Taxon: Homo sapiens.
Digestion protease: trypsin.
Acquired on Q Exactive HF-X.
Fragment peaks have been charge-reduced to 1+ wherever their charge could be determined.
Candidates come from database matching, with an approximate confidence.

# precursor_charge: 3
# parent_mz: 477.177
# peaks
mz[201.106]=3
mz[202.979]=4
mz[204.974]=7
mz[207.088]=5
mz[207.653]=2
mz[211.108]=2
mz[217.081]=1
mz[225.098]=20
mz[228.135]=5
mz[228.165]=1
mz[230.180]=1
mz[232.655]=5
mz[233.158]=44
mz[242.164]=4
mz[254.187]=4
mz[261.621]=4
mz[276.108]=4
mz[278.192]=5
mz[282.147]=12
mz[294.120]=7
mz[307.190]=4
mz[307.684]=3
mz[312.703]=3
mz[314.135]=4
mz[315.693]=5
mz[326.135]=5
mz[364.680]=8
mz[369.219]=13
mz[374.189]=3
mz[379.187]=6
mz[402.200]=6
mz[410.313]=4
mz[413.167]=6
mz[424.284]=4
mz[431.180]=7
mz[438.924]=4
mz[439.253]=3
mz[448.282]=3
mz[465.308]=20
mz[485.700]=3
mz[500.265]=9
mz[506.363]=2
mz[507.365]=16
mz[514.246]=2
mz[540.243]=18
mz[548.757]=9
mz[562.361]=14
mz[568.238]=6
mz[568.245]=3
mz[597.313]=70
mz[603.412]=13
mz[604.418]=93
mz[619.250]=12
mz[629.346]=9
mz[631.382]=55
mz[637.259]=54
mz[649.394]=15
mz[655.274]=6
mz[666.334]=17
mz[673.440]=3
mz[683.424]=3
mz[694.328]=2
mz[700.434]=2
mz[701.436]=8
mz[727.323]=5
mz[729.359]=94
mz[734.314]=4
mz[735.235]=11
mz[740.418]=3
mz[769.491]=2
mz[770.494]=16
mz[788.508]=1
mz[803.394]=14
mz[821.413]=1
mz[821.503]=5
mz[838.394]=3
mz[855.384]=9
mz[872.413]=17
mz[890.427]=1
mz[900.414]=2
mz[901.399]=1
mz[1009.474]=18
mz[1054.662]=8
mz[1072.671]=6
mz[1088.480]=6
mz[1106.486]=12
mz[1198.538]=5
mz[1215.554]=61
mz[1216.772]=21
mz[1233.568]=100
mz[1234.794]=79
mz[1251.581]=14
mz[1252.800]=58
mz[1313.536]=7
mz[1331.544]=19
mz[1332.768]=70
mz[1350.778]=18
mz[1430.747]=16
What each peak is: {"y5": 597.313, "b2": 225.098, "y6-H3PO4": 666.334, "y7-H3PO4": 803.394, "y3": 369.219, "b6-H3PO4": 735.235, "y4": 500.265, "b4-H3PO4": 431.180, "b5-H3PO4": 568.238, "y7-H3PO4^2+": 402.200, "b2-H2O": 207.088, "y8-H3PO4^2+": 485.700}
Candidate: HSHS[Phospho]HS[Phospho]PMSTR[Label:13C(6)] - low; HS[Phospho]HSHS[Phospho]PMSTR[Label:13C(6)] - very low
Positional isomers that this scan does not fully resolve.
From protein: Transformer-2 protein homolog beta (TRA2B, P62995) | Position in protein: 94-104 | Taxon: Homo sapiens